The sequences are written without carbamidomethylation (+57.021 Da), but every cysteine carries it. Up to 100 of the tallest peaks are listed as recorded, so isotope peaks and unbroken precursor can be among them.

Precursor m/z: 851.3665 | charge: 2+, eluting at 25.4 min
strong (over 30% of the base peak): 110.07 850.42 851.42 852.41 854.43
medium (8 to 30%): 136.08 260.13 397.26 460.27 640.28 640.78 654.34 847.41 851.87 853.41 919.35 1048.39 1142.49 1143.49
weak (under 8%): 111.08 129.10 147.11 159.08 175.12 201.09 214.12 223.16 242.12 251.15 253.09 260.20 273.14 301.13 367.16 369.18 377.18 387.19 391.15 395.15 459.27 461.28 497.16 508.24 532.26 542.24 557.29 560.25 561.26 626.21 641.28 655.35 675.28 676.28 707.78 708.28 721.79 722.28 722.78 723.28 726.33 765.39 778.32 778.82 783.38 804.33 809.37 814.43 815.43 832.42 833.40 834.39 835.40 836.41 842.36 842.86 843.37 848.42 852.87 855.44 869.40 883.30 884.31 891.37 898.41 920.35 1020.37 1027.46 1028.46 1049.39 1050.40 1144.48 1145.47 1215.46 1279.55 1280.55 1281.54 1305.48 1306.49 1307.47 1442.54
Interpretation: TGTYHDEDEPCHLK (0.99)
Modifications: only the fixed ones
Formula: C71H104N20O27S
Error: +4.9 ppm
Source protein: Electron transfer flavoprotein-ubiquinone oxidoreductase (CAALFM_C501960CA, A0A1D8PNB3)
Position in protein: 532-545
Order not shown by the fragments: T1-G2
Annotation:
- imm. H, 110.07
- y5+, 654.34
- y9+, 1142.49
- y10++, 640.28
- b9+, 1048.39
- y9+ M+1, 1143.49
- y3+, 397.26
- b3+, 260.13
- b8+, 919.35
- imm. Y, 136.08
- y10++ M+1, 640.78
- b11+, 1305.48
- y10+, 1279.55
- b6+, 675.28
- b3-H2O+, 242.12
- b9+ M+1, 1049.39
- b5+, 560.25
- y8+, 1027.46
- y2+, 260.20
- y10+ M+1, 1280.55
- a5+, 532.26
- y5+ M+1, 655.35
- internal HD, 253.09
- y1-H2O+, 129.10
- y6+, 783.38
- b2+, 159.08
- internal HL, 251.15
- y1+, 147.11
- b8+ M+1, 920.35
- precursor-H2O++ M+1, 842.86
- b11+ M+1, 1306.49
- internal YH, 301.13
- y10++ M+2, 641.28
- b5-H2O+, 542.24
- y7+, 898.41
- precursor-H2O++, 842.36
- b7+, 804.33
- imm. H M+1, 111.08
- internal HDED, 497.16
- precursor-H2O++ M+2, 843.37
- internal PCHL, 508.24
- b13++, 778.32
- y8+ M+1, 1028.46
- b5+ M+1, 561.26
- internal PCH, 395.15
- internal YH-CO, 273.14
- b13++ M+1, 778.82
- b9+ M+2, 1050.40
- y4+, 557.29
- internal HL-CO, 223.16
- b12+, 1442.54

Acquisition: The sample was taken from Candida albicans. Experimental condition: material: isolated mitochondria; extract: FASP trypsin digest. The peptides result from digestion with trypsin. Tandem mass spectra were obtained on LTQ Orbitrap Elite by means of HCD fragmentation.